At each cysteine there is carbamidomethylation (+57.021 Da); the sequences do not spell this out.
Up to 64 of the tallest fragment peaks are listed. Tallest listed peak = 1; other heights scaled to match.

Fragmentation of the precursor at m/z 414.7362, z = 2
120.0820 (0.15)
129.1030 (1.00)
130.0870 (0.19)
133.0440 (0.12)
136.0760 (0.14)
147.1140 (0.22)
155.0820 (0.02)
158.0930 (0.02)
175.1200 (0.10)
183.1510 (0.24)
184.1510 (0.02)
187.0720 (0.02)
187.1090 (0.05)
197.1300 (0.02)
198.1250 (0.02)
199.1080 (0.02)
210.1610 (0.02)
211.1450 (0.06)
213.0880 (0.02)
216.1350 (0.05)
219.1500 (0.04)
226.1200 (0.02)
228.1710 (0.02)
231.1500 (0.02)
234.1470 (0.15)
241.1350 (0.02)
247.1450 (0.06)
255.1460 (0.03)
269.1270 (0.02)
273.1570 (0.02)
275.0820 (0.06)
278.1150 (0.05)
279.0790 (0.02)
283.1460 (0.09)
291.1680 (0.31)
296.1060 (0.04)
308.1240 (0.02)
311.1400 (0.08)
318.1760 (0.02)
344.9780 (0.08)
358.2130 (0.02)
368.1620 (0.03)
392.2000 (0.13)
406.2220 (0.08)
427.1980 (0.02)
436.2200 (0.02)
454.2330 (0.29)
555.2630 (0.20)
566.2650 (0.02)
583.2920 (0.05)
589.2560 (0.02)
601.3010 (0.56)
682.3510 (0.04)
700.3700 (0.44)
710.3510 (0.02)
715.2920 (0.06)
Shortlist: {"KVFYGSK": 0.99}
Modified residues: none | Calculated mass: 827.4541 Da | Precursor mass error: +4.5 ppm | Share of listed intensity explained: 73% | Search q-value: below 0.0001 | From protein: 1-aminocyclopropane-1-carboxylate oxidase 4 (ACO4, Q06588) | Position in protein: 145-151 | Measured neutral mass: 827.458 Da | Residues the ladder does not order: none
Peaks accounted for:
* 120.0820 = F immonium
* 129.1030 = y1-H2O
* 130.0870 = y1-NH3
* 136.0760 = Y immonium
* 147.1140 = y1
* 210.1610 = b2-H2O
* 211.1450 = b2-NH3
* 216.1350 = y2-H2O
* 219.1500 = int. VF-CO
* 228.1710 = b2
* 234.1470 = y2
* 247.1450 = int. VF
* 273.1570 = y3-H2O
* 283.1460 = int. FY-CO
* 291.1680 = y3
* 308.1240 = int. YGS
* 311.1400 = int. FY
* 358.2130 = b3-NH3
* 368.1620 = int. FYG
* 406.2220 = precursor-NH3++
* 436.2200 = y4-H2O
* 454.2330 = y4
* 583.2920 = y5-H2O
* 601.3010 = y5
* 682.3510 = b6
* 700.3700 = y6

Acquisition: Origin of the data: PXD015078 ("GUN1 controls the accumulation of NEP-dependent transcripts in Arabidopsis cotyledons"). The analysed material came from Arabidopsis thaliana. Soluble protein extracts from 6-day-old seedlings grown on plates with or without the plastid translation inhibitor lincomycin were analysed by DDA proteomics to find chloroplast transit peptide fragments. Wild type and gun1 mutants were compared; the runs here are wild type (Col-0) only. The sample: strain: Col-0; genotype: wild type; material: seedlings (cotyledons); treatment: lincomycin; time: 6 days after sowing; extract: soluble protein fraction. Digestion enzyme: trypsin. Note that the instrument was Q Exactive.